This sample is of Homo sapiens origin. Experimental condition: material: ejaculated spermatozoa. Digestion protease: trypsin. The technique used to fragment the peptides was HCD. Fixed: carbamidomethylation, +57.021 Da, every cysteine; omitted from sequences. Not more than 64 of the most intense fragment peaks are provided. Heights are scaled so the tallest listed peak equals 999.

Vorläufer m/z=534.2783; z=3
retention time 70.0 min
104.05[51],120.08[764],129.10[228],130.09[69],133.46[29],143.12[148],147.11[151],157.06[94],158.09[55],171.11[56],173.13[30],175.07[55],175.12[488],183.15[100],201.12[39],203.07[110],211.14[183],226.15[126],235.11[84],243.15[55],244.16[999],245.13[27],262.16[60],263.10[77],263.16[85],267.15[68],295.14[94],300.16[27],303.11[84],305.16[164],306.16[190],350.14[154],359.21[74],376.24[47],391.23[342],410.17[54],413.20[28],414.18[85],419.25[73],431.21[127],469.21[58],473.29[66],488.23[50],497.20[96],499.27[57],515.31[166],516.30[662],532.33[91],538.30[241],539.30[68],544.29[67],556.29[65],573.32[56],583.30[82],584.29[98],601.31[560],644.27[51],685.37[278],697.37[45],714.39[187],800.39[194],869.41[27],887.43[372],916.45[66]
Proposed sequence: KNGMIGLSDFFFPK [firm]
PTMs: none | Formula: C76H113N17O19S | Monoisotopic mass: 1599.8119 Da | Explained intensity: 69% | Bond coverage: 12 of 13 | Precursor neutral mass: 1599.813 Da | Order taken from the database: K1-N2
Annotation: 147.11: y1 | 244.16: y2 | 391.23: y3 | 538.30: y4 | 685.37: y5 | 800.39: y6 | 887.43: y7 | 243.15: b2 | 300.16: b3 | 431.21: b4 | 544.29: b5 | 601.31: b6 | 714.39: b7 | 916.45: b9 | 129.10: y1-H2O | 130.09: y1-NH3 | 226.15: y2-H2O | 869.41: y7-H2O | 413.20: b4-H2O | 414.18: b4-NH3 | 583.30: b6-H2O | 584.29: b6-NH3 | 697.37: b7-NH3 | 573.32: a6 | 143.12: int. IG-CO | 171.11: int. IG | 173.13: int. LS-CO | 175.07: int. SD-CO | 201.12: int. LS | 203.07: int. SD | 235.11: int. DF-CO | 245.13: int. FP | 263.10: int. DF | 267.15: int. FF-CO | 295.14: int. FF | 303.11: int. NGM | 350.14: int. SDF | 410.17: int. DFF | 497.20: int. SDFF | 104.05: imm. M | 120.08: imm. F